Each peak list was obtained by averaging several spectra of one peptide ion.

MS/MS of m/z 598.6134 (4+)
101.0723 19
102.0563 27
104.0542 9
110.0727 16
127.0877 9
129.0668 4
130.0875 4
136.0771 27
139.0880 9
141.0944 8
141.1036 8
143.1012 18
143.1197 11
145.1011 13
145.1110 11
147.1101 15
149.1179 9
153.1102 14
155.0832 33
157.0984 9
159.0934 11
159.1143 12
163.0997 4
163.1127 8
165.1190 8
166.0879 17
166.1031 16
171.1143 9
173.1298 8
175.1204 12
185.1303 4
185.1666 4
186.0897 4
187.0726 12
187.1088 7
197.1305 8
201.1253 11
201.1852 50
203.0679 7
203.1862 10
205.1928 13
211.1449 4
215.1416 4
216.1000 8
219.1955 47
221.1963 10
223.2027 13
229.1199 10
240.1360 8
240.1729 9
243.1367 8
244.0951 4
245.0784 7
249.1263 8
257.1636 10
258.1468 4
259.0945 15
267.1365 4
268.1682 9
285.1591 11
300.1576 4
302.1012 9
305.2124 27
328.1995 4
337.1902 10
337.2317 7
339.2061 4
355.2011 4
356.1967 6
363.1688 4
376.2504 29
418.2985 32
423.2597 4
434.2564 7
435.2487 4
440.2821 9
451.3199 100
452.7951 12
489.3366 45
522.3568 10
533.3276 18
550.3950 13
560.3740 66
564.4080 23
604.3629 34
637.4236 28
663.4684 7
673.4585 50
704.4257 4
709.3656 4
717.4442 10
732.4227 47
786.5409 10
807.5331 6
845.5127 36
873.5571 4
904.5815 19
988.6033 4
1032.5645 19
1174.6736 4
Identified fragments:
451.3199 → y1 +K[iTRAQ8plex]
550.3950 → y2 +V
637.4236 → y3 +S
807.5331 → y5 +GI
904.5815 → y6 +P
452.7951 → y6++
376.2504 → b1 +[iTRAQ8plex]-A
489.3366 → b2 +L
560.3740 → b3 +A
673.4585 → b4 +L
786.5409 → b5 +L
988.6033 → b7 +SD
1174.6736 → b9 +EG
240.1360 → int GLS-H2O
258.1468 → int GLS
268.1682 → int LPG
300.1576 → int EGL
302.1012 → int DEG
355.2011 → int SLPG
102.0563 → imm(E)
305.2124 → cleaved tag
What it could be:
#1 [iTRAQ8plex]-ALALLSDEGLSLPGISVK[iTRAQ8plex]: 99%
Mods: an iTRAQ 8-plex tag on the N-terminus and an iTRAQ 8-plex tag on K18
Calculated monoisotopic mass: 2390.4246 Da
Explained intensity: 33%
Cleavages seen: 12 of 17
Protein match: Protein YecM (yecM, P52007)
Position in protein: 129-146
Protein's organism: Escherichia coli
Order taken from the database: S6-D7, E8-G9, L10-L12, G14-I15

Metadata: This one is from Escherichia coli. Peptides were fragmented with HCD.